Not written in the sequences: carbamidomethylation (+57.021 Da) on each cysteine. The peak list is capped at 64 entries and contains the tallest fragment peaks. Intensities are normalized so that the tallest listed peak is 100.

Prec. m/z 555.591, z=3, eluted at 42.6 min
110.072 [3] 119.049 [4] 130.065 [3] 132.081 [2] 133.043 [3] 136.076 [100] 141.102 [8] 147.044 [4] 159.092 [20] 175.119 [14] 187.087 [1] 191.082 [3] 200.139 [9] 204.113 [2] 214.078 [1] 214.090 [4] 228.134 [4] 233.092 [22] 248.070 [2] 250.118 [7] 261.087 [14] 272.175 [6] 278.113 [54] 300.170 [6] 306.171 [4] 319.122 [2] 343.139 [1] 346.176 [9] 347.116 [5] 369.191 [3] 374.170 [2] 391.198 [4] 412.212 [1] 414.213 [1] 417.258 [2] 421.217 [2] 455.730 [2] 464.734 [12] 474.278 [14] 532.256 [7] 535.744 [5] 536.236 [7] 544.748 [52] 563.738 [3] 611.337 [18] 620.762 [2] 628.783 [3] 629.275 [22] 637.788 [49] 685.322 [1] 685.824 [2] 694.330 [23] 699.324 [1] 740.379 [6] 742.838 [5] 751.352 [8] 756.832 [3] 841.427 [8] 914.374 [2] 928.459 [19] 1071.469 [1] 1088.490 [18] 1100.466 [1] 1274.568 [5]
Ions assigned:
175.119	y1 +R
417.258	y3 +NK
474.278	y4 +G
611.337	y5 +H
306.171	y5++
740.379	y6 +E
841.427	y7 +T
421.217	y7++
928.459	y8 +S
464.734	y8++
1088.490	y9 +C
544.748	y9++
1274.568	y10 +W
637.788	y10++
694.330	y11++ +I
751.352	y12++ +N
278.113	b2 +YN
391.198	b3 +I
412.212	y7-H2O++
455.730	y8-H2O++
1071.469	y9-NH3
535.744	y9-H2O++
536.236	y9-NH3++
628.783	y10-H2O++
629.275	y10-NH3++
685.322	y11-H2O++
742.838	y12-NH3++
261.087	b2-NH3
374.170	b3-NH3
250.118	a2
200.139	internal NI-CO
228.134	internal NI
248.070	internal CS
272.175	internal IW-CO
300.170	internal IW
319.122	internal WC-CO
347.116	internal WC
414.213	internal NIW
110.072	imm H
133.043	imm C(cam)
136.076	imm Y
159.092	imm W
685.824	y11-H2O++ 13C
Candidates, best first:
1) YNIWCSTEHGNKR	0.99
PTMs: only the fixed ones
Backbone bonds with an ion: 11 of 12
From protein: YTH domain-containing family protein 2 (Ythdf2, Q91YT7)
Protein positions: 429-441
Observed mass: 1663.751 Da

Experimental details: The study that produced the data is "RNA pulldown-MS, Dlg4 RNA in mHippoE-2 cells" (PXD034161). Sample species: Mus musculus. Recorded for this sample: strain: mHippoE-2; material: hippocampal cell line lysate; extract: RNA pulldown, streptavidin-agarose, biotin elution. Proteins were cut into peptides with trypsin. Data acquired on Q Exactive HF.